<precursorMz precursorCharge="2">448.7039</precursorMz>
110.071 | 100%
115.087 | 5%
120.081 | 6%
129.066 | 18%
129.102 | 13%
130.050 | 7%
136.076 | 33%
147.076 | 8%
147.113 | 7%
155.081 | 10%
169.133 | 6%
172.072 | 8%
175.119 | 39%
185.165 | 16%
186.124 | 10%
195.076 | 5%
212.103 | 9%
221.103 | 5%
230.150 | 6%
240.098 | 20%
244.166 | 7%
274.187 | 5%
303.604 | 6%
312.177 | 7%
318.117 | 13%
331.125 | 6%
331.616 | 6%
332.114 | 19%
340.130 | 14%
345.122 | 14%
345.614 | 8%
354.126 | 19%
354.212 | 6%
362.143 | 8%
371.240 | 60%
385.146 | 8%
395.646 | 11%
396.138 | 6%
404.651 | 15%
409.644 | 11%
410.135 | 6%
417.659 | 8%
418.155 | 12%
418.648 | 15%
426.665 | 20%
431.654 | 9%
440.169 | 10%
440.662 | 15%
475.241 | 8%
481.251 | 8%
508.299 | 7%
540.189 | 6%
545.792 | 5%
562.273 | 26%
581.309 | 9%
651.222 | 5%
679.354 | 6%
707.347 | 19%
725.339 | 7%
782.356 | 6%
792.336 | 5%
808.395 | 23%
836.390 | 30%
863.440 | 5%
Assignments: 175.119 (y1 +R) | 312.177 (y2 +H) | 475.241 (y3 +Y) | 562.273 (y4 +S) | 725.339 (y5 +Y) | 782.356 (y6 +G) | 172.072 (b2 +NG) | 110.071 (immonium H) | 136.076 (immonium Y)
Putative peptide: NGYSYHR, 99%
Chemical formula: C39H53N13O12
Monoisotopic mass: 895.3937 Da
Bonds covered: 6 of 6
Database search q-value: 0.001
Protein match: Contactin-1 (CNTN1, Q28106)
Protein positions: 367-373
Taxon: Bos taurus
Precursor neutral mass: 895.393 Da
Residues whose order the peaks leave open: none

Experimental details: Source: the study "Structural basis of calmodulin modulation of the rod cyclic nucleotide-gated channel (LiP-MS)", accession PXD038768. The analysed material came from Bos taurus. Limited proteolysis coupled to mass spectrometry (LiP-MS) was used to map structural changes in the rod cyclic nucleotide-gated channel when it binds calmodulin, directly in native bovine rod outer segment membranes. Membrane suspensions were incubated with increasing amounts of calmodulin (0-3 ug) and briefly digested with proteinase K (LiP), or mock-treated with water as trypsin-only controls, in quadruplicates. Recorded for this sample: material: rod outer segment membranes. The digesting enzyme was trypsin. Fragmentation by HCD; spectra measured on Orbitrap Exploris 480.